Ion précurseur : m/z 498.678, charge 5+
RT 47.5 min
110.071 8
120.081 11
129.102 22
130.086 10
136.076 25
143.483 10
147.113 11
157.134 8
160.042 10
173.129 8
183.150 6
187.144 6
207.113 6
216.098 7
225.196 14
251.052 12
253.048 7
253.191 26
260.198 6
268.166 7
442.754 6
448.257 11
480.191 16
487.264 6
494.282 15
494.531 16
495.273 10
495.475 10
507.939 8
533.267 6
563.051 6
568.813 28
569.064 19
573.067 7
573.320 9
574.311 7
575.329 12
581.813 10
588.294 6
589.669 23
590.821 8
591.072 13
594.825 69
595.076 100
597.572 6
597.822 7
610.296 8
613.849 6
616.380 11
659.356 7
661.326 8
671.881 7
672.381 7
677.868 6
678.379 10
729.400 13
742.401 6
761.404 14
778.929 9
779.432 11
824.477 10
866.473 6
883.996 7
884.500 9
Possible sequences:
* LSQEHKPLVDYNKLAHALREK [fairly confident]
Elemental formula: C111H181N33O32; Bond coverage: 7 of 20; Protein: Zinc finger protein sdc-3 (sdc-3, P34706); Species: Caenorhabditis elegans; Observed mass: 2488.354 Da
Marked peaks: 136.08 Imm-Y | 589.67 y15+++ | 129.10 y1-H2O | 729.40 y12++ | 147.11 y1 | 779.43 y13++ M+1 | 616.38 y5 | 448.26 y11+++ | 495.27 parent-NH3^5 | 824.48 y7 | 130.09 y1-NH3 | 495.48 parent-NH3^5 M+1 | 778.93 y13++ | 884.50 y15++ M+1 | 173.13 a2 | 110.07 Imm-H | 884.00 y15++ | 672.38 y11++ M+1 | 671.88 y11++ | 574.31 b10++

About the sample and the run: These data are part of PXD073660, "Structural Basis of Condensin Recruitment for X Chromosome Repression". The sample was taken from Caenorhabditis elegans. Sample details: treatment: BS3 cross-linking; dose: 0.5 mM BS3; extract: in-gel trypsin digest of cross-linked bands. The sample was digested using trypsin. Which instrument? Orbitrap Ascend.